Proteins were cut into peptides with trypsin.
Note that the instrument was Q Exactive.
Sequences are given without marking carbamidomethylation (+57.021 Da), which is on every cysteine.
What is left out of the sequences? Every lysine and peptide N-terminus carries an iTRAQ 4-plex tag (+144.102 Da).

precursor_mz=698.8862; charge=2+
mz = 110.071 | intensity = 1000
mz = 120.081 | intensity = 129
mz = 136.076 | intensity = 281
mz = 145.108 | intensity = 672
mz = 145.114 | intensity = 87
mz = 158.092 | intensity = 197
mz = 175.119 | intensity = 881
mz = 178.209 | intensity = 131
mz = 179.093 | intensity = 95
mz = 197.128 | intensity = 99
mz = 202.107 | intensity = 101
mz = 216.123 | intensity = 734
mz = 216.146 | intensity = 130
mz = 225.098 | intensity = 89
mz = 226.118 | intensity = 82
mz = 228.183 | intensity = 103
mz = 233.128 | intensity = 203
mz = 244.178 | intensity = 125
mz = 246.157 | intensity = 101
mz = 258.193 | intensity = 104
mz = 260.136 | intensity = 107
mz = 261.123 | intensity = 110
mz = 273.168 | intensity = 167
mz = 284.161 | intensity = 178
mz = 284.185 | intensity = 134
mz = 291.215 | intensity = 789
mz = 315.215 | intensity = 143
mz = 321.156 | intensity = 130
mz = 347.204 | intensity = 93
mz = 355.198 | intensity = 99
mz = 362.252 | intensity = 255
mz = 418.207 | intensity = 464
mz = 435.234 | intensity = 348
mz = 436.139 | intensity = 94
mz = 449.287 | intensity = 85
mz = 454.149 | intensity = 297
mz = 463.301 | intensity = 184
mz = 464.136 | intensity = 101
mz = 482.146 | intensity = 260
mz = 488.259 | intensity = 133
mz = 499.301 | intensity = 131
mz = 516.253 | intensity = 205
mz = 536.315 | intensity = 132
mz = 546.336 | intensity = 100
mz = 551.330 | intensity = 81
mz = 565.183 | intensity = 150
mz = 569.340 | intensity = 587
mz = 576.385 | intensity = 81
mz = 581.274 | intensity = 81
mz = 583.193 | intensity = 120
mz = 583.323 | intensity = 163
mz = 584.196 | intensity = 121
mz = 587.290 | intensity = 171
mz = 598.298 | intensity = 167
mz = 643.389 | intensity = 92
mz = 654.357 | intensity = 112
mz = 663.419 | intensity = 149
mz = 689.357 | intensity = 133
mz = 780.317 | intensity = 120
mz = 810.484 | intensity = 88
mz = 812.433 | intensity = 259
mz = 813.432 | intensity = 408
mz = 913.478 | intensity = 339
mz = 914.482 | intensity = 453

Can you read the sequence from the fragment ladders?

From precursor m/z 698.8862 and charge 2+, the neutral mass comes to 1395.758 Da.

From a start of water plus a proton (19.018), the y ions read from the C-terminal end:
y1 291.215: +272.197 = K(+144.10)
y2 362.252: +71.037 = A
y3 463.301: +101.049 = T
y4 576.385: +113.084 = L/I
y5 663.419: +87.034 = S
y6 810.484: +147.065 = F
Mass difference, last y ion to MH+: 586.28 = a gap of unknown composition

b series, read from the N-terminus, beginning at a proton (1.007):
b1 273.168: +272.161 = Q with the terminal +144.10
b3 516.253: +243.085 = a mass that would fit D + Q, or E + N, or G + W
b4 587.290: +71.037 = A

That gives Q[243.085]AFSLTAK; these steps do not settle the rest. Leu and Ile weigh the same, so both are written L.

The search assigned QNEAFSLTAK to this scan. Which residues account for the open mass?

The gap of 243.085 is NE, calculated 243.086.
Total: 1395.760 Da calculated, 1395.758 Da from the precursor.

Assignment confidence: firm
Ions assigned: 120.081 is imm F, 145.108 is tag ion, 273.168 is b(1), 291.215 is y(1), 362.252 is y(2), 463.301 is y(3), 488.259 is a(3), 516.253 is b(3), 576.385 is y(4), 587.290 is b(4), 663.419 is y(5), 810.484 is y(6)